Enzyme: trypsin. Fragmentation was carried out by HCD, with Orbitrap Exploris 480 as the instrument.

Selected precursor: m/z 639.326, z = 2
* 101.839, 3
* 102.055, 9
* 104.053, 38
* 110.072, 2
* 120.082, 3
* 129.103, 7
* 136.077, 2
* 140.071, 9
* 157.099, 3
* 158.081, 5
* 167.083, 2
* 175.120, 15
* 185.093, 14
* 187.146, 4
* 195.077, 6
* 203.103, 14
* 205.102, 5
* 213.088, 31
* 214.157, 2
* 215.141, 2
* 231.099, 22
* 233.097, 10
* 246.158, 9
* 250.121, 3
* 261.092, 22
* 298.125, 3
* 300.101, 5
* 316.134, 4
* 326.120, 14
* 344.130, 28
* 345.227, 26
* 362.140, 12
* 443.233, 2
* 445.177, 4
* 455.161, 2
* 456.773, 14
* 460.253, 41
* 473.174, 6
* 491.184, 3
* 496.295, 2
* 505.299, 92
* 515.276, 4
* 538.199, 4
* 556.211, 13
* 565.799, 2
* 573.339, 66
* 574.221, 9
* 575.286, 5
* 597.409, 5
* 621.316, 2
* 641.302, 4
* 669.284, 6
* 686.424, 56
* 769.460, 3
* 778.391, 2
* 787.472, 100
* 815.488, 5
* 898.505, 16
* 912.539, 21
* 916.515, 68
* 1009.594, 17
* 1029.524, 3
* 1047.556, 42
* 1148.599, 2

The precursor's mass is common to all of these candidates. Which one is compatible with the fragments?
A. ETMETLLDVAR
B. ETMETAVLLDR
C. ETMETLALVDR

Option: A; peptide: ETMETLLDVAR. The counts of b and y ions that match are 13 for A, 9 for B and 10 for C.

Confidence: almost certain
Explained peaks: 175.120 (y1) | 246.158 (y2) | 345.227 (y3) | 460.253 (y4) | 573.339 (y5) | 686.424 (y6) | 787.472 (y7) | 916.515 (y8) | 1047.556 (y9) | 1148.599 (y10) | 231.099 (b2) | 362.140 (b3) | 491.184 (b4) | 769.460 (y7-H2O) | 898.505 (y8-H2O) | 515.276 (y9-H2O++) | 565.799 (y10-H2O++) | 213.088 (b2-H2O) | 344.130 (b3-H2O) | 473.174 (b4-H2O) | 574.221 (b5-H2O) | 102.055 (a1) | 203.103 (a2) | 187.146 (TL-CO internal) | 205.102 (TM-CO internal) | 215.141 (TL internal) | 233.097 (TM internal) | 261.092 (ME internal) | 104.053 (imm M)